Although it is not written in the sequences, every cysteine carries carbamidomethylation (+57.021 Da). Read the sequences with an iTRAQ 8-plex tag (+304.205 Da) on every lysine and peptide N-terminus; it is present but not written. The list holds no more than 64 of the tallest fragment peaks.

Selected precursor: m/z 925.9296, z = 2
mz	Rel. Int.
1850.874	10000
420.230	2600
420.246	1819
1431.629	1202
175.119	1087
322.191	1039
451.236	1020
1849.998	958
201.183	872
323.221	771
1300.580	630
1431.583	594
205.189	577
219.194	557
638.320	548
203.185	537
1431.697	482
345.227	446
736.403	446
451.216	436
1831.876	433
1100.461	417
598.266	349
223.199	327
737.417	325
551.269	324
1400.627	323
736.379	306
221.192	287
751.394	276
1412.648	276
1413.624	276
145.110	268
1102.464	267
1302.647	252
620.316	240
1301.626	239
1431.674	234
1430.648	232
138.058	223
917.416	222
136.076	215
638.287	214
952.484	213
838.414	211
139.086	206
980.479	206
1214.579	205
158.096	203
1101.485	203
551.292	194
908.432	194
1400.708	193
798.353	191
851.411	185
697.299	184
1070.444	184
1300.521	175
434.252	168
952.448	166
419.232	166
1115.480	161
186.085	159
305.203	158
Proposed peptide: DMSISNTTMDEFR (almost certain, 99%)
Formula: C69[13C]7H123N20[15N]O28S2
Precursor error: -2.5 ppm
Share of listed intensity explained: 54%
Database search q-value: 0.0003
From protein: Cullin family profile domain-containing protein (CUL3, A0ABI7YR21)
Protein's organism: Felis catus
Measured neutral mass: 1849.845 Da
Fragment annotation: precursor+ at 1850.874; b1+ at 420.246; y12+ at 1431.629; y1+ at 175.119; y2+ at 322.191; y3+ at 451.236; y11+ at 1300.580; b3+ at 638.320; y9+ at 1100.461; y10-H2O++ at 598.266; b10+ at 1400.627; b4+ at 751.394; y12-H2O+ at 1413.624; precursor-NH3++ at 917.416; b6+ at 952.484; b5+ at 838.414; y6+ at 798.353; y5+ at 697.299

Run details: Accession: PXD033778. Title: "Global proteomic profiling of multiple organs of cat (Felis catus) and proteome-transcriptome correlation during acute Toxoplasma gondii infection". Organism(s): Felis catus. Sample conditions: time: 7 days post-infection. Enzyme used for proteolysis: trypsin. Instrument: TripleTOF 5600.